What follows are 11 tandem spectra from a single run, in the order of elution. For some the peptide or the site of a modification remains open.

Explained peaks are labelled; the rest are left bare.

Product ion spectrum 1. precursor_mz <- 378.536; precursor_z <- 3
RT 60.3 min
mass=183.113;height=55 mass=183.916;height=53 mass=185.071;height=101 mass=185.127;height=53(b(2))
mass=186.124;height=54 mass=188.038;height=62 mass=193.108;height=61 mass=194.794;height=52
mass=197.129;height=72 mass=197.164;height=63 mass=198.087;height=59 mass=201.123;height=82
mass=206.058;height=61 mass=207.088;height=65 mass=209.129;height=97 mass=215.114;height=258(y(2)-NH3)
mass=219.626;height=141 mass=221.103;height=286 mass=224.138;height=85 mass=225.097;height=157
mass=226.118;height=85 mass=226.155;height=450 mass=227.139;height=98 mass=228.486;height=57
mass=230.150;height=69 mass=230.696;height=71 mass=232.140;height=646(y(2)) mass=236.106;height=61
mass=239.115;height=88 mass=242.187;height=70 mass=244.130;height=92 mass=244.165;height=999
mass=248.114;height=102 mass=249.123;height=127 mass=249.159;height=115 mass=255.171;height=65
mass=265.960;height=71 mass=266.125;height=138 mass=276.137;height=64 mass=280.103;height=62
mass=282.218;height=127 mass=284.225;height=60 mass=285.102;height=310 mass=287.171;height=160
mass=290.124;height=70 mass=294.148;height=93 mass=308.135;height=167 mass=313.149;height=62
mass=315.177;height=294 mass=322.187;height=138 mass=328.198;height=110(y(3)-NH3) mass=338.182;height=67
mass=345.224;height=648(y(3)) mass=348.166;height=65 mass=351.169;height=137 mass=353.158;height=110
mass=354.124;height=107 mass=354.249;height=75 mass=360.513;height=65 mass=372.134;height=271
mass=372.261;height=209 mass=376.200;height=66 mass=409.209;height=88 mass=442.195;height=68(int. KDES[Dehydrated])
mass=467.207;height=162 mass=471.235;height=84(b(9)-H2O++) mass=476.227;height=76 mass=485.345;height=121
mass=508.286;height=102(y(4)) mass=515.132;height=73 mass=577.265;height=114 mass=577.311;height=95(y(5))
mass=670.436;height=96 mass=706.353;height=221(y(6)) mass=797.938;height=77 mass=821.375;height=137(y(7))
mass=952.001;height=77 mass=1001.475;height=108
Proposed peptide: ALKDES[Dehydrated]YLGR
Estimated confidence: favoured
Not ruled out: ALKDE[Dehydrated]SYLGR (outside chance); ALKD[Dehydrated]ESYLGR (outside chance)
The site of the modification is ambiguous.

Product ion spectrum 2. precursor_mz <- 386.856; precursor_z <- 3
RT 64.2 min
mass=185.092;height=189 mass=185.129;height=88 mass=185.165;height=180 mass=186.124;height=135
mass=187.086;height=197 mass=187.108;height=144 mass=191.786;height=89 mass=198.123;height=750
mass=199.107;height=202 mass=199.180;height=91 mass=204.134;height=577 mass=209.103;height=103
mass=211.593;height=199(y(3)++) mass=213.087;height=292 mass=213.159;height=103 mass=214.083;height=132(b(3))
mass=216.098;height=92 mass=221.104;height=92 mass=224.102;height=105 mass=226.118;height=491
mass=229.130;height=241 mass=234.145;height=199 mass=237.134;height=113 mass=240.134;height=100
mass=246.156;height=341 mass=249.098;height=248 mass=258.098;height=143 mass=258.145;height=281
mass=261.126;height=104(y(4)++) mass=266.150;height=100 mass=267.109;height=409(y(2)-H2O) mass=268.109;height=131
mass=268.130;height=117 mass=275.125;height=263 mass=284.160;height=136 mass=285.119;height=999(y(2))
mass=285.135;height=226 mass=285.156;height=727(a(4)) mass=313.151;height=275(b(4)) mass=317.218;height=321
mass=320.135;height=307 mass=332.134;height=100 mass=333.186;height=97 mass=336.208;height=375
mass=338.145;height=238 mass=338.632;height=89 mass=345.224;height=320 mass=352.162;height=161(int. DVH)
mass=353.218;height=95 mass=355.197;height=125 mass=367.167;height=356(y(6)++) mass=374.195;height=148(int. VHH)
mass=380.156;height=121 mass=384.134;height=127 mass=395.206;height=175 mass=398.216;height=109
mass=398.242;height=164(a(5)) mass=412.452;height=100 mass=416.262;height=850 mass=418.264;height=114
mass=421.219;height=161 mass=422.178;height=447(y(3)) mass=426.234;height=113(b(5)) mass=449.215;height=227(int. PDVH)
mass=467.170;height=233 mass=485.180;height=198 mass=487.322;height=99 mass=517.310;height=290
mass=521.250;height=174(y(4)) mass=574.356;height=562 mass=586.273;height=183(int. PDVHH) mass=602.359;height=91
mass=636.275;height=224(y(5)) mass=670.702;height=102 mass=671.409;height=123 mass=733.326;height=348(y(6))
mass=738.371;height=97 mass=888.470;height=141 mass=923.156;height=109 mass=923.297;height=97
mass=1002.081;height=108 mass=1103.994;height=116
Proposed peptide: S[Dehydrated]GSVLPDVHHE
Estimated confidence: uncertain
Not ruled out: SGS[Dehydrated]VLPDVHHE (uncertain)
The site of the modification is ambiguous.

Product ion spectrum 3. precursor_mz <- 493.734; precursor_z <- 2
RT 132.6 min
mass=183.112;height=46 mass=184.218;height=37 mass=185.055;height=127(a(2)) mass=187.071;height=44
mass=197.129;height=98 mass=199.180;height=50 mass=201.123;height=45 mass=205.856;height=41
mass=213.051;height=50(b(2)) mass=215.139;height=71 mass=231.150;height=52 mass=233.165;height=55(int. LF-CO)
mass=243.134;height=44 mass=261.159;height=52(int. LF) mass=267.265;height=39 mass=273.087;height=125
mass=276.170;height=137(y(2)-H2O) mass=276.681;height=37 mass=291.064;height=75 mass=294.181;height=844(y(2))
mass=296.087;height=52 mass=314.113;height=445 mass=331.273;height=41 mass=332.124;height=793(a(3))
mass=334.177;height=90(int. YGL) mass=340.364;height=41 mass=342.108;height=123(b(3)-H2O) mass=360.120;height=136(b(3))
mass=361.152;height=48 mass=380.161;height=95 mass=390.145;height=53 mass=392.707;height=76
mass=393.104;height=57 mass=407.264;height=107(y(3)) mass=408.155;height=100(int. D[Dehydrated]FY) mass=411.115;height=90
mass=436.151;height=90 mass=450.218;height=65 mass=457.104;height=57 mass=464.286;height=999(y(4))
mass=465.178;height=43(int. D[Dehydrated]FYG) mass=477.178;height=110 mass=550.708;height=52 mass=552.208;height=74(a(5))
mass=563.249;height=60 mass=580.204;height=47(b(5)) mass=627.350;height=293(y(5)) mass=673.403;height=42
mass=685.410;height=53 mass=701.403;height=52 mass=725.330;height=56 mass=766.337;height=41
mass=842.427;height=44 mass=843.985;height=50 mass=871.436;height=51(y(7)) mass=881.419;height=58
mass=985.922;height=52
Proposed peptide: DD[Dehydrated]FYGLFK
Estimated confidence: favoured
Not ruled out: D[Dehydrated]DFYGLFK (outside chance)
The site of the modification is ambiguous.

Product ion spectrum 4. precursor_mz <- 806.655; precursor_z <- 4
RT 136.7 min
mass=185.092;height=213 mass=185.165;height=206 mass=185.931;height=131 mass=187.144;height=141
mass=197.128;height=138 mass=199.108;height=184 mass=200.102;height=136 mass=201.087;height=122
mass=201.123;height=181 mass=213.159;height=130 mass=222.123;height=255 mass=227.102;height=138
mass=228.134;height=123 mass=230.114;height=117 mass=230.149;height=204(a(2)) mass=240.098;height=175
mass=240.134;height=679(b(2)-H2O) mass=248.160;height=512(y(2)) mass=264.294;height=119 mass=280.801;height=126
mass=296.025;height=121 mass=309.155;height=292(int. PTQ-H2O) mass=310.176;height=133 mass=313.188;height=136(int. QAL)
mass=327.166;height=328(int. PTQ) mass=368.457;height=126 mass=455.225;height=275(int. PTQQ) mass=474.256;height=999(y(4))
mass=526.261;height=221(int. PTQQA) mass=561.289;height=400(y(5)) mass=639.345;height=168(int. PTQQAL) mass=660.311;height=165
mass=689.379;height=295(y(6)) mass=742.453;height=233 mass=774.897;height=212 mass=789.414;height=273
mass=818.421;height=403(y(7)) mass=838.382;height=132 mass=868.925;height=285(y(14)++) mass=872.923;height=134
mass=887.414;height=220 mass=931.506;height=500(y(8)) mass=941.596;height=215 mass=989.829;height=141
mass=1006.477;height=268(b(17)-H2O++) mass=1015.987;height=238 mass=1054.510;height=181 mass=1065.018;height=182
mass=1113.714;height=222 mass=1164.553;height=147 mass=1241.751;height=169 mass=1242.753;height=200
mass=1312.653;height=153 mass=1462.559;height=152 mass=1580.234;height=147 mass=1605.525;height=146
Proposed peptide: EKPTQQALAQYLDHQYDYVLEKSPETK at M+1
Estimated confidence: probable

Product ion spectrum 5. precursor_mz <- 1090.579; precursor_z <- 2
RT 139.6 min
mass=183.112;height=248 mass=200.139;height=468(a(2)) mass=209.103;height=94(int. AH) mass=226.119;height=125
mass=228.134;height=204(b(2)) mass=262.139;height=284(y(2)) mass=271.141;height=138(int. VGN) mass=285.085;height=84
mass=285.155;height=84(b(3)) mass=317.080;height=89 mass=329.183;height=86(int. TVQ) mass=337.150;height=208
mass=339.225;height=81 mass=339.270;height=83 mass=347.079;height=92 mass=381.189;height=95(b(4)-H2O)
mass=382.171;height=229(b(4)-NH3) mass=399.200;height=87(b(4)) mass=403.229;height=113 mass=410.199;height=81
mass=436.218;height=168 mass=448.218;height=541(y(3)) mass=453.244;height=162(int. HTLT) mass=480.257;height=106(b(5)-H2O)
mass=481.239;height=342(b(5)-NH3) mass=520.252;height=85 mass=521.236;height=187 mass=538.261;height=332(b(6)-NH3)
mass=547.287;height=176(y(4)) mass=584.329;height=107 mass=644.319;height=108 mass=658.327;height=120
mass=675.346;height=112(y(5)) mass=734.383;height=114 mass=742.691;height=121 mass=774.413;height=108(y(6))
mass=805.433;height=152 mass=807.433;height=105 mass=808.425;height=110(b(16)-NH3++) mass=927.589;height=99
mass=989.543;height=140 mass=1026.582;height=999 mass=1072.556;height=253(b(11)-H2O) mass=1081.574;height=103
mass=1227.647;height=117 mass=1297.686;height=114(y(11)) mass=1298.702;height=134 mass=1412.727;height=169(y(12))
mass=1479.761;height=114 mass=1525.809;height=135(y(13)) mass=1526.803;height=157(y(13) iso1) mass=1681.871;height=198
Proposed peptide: QVGNVGVLDAHTLTVQVWDK at M+1
Estimated confidence: secure

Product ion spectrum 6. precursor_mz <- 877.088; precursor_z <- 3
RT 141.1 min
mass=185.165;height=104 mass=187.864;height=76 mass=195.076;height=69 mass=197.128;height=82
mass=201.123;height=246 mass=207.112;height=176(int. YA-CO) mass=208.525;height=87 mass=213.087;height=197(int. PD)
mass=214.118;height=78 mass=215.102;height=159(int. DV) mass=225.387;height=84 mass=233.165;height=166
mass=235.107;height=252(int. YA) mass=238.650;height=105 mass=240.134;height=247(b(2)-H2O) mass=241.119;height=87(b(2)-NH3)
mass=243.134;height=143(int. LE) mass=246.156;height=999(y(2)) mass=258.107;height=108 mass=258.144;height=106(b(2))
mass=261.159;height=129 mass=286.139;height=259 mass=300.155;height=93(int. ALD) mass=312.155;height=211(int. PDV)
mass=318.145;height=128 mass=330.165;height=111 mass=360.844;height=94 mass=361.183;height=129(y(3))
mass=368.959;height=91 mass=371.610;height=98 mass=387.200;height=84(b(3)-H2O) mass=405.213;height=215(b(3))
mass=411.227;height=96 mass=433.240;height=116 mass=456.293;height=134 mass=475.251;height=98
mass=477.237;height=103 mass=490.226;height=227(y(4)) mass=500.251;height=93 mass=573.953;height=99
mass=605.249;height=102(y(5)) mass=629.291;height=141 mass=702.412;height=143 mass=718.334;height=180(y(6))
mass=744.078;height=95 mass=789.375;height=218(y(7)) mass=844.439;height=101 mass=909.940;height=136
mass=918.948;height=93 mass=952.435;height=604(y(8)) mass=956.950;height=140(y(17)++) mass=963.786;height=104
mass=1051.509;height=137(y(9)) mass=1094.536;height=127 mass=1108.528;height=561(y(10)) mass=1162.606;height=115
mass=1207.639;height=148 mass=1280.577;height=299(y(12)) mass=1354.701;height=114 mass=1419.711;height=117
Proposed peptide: KEFPDVKLEDFGN[Deamidated]GVYALDEDAR at M+1
Estimated confidence: probable

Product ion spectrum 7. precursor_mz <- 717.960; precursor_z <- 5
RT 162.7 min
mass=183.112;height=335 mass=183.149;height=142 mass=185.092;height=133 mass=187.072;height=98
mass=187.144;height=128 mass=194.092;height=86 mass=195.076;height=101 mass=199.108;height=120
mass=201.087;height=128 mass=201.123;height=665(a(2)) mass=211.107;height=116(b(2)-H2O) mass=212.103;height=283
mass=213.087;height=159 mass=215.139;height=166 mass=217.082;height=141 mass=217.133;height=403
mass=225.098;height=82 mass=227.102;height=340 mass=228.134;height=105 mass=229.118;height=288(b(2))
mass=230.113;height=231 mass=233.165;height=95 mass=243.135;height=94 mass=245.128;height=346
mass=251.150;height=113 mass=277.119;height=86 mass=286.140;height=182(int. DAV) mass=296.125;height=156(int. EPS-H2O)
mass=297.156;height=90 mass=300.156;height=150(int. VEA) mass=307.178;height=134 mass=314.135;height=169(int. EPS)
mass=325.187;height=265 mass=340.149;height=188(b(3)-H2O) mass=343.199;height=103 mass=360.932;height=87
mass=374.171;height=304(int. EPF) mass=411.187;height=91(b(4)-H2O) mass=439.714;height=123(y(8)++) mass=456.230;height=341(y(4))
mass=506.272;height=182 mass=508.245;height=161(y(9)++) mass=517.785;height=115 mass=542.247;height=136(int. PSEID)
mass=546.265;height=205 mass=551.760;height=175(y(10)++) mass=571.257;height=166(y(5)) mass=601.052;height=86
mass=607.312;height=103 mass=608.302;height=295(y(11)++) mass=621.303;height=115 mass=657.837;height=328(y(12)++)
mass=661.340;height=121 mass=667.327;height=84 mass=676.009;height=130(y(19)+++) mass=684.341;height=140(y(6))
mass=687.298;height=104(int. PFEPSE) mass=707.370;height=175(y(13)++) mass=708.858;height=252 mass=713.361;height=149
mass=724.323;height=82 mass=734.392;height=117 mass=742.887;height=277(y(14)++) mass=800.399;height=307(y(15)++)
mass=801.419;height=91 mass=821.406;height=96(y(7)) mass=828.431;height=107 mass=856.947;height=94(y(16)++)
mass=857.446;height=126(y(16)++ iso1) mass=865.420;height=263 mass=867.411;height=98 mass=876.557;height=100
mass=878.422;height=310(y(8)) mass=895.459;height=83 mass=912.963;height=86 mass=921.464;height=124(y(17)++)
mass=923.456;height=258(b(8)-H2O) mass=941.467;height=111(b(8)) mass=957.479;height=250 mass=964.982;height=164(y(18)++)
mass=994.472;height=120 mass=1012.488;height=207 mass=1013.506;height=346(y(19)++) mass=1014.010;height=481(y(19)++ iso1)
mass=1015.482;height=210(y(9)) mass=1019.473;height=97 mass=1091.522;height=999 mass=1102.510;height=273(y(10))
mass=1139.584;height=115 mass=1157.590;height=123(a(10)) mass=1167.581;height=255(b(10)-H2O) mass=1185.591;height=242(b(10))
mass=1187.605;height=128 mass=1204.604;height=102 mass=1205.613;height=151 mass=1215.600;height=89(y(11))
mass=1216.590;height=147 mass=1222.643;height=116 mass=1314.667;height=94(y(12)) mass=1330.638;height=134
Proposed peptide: EVEALNREPFPFEPSEIDAVVLSHGHIDHSGR at M+2
Estimated confidence: secure

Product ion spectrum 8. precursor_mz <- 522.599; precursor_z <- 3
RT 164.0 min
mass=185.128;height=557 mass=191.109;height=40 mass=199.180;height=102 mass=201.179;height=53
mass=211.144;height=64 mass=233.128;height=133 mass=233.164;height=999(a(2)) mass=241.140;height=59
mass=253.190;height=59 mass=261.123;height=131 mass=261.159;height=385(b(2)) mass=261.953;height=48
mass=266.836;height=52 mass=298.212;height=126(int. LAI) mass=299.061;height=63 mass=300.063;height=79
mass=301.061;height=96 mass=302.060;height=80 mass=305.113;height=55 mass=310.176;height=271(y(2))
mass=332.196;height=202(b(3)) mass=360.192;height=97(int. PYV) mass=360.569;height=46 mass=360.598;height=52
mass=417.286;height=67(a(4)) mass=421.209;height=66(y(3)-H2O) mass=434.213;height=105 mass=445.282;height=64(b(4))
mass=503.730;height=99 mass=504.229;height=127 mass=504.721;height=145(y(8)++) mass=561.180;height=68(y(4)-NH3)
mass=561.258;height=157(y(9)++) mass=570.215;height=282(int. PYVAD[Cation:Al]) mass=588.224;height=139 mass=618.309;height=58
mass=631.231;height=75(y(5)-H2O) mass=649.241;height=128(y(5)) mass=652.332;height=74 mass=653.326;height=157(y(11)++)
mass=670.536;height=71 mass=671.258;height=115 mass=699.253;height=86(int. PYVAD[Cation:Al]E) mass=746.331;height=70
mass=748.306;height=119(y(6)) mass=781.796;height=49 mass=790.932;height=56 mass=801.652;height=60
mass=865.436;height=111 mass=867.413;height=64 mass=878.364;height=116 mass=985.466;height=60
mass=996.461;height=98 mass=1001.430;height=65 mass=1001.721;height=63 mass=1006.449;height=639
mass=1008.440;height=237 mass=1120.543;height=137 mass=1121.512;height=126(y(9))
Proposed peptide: FLAIIPYVADEYK + an aluminium ion in place of three protons (+23.958 Da) (site open)
Estimated confidence: probable

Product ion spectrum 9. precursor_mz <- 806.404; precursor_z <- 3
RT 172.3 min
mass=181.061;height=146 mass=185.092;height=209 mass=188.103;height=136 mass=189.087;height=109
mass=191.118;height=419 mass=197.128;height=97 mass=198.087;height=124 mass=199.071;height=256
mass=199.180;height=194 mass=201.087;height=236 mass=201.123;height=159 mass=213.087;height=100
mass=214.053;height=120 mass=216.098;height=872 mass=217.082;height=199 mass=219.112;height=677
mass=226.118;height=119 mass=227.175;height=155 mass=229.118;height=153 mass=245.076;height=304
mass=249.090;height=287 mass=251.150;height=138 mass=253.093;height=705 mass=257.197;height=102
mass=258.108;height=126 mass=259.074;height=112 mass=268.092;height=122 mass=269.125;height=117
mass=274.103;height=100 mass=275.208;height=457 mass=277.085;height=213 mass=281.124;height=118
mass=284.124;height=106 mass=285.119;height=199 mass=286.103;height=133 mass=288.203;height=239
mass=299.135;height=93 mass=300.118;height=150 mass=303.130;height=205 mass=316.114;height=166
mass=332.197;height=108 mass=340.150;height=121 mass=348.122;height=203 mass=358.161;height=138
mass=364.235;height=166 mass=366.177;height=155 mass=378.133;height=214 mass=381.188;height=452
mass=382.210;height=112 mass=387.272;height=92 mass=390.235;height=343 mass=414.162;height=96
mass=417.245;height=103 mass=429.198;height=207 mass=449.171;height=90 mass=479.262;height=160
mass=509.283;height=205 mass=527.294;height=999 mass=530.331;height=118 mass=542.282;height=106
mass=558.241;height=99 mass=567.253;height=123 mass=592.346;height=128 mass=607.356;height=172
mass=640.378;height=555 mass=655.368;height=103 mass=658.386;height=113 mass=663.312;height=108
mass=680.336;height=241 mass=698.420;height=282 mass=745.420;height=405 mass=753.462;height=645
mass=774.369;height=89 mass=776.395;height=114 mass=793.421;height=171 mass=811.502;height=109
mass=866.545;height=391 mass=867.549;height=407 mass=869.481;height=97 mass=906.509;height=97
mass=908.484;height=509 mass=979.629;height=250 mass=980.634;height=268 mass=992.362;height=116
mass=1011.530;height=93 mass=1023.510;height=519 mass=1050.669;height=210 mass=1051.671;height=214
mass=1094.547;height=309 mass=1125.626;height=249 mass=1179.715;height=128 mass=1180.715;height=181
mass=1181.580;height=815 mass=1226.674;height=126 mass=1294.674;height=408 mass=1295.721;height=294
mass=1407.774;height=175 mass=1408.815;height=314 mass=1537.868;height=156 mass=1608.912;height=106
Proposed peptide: no peptide assigned

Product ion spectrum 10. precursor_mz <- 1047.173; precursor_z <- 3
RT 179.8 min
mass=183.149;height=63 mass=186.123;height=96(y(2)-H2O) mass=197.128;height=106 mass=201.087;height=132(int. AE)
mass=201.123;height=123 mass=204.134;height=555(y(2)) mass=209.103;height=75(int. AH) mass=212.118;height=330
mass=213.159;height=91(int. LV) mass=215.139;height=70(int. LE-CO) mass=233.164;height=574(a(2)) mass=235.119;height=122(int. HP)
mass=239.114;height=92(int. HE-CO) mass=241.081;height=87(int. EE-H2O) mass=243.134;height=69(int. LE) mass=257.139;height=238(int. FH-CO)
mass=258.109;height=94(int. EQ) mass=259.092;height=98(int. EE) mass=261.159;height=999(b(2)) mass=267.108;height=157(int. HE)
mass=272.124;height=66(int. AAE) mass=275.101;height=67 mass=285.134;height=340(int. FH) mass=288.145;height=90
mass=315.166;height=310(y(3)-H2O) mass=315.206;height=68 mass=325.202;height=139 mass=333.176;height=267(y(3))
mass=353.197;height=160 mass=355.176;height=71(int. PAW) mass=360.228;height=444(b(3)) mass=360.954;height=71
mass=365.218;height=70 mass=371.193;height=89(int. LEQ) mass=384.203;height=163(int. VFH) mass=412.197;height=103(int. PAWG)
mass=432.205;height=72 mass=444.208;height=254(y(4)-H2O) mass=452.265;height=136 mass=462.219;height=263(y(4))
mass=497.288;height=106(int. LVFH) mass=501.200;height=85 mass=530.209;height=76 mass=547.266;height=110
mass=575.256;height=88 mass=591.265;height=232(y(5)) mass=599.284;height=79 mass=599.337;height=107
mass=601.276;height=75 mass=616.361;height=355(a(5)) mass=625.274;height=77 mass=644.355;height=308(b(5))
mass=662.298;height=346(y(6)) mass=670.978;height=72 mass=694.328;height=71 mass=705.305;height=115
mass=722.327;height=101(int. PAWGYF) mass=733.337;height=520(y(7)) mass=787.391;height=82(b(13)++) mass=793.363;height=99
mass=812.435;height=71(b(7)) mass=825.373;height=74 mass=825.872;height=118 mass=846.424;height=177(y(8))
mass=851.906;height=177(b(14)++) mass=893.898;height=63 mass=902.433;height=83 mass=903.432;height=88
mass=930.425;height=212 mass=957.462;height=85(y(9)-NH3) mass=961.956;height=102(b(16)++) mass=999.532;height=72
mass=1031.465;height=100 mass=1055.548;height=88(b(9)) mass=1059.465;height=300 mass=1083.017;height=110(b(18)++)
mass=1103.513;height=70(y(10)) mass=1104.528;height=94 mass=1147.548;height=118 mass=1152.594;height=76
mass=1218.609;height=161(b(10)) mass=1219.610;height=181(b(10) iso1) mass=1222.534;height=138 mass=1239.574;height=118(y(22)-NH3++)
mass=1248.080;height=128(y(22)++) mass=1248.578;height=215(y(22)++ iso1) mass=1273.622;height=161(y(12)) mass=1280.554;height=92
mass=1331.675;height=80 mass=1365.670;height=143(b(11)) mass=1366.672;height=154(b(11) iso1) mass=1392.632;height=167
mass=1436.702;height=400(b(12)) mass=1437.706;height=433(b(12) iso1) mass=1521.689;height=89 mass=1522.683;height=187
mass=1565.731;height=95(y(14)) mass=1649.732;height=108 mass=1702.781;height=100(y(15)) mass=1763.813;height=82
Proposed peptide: FLVFHPAWGYFAHEYGLEQIAAEEEGK at M+1
Estimated confidence: secure

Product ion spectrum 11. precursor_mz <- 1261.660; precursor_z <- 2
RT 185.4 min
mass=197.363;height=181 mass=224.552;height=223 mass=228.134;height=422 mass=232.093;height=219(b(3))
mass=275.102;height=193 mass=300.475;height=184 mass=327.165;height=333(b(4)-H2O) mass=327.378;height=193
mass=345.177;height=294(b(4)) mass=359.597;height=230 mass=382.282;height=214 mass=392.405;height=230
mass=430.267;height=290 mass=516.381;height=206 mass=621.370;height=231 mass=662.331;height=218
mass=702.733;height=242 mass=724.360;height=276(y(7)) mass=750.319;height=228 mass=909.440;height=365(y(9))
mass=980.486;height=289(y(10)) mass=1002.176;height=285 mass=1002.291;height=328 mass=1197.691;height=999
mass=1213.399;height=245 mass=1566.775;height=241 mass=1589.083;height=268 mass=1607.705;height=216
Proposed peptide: SGSIINIASIIGLMGNAGQANYAASK at M+1
Estimated confidence: uncertain

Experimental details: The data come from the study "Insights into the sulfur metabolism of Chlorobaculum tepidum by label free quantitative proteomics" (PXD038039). The origin of the sample is Chlorobaculum tepidum TLS. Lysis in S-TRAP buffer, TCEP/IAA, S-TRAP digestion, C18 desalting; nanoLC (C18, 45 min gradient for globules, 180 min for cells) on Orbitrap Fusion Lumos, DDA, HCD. Recorded for this sample: material: whole cell lysate; time: 20 hours post incubation. Protein cleavage by trypsin. Ion dissociation was performed by HCD.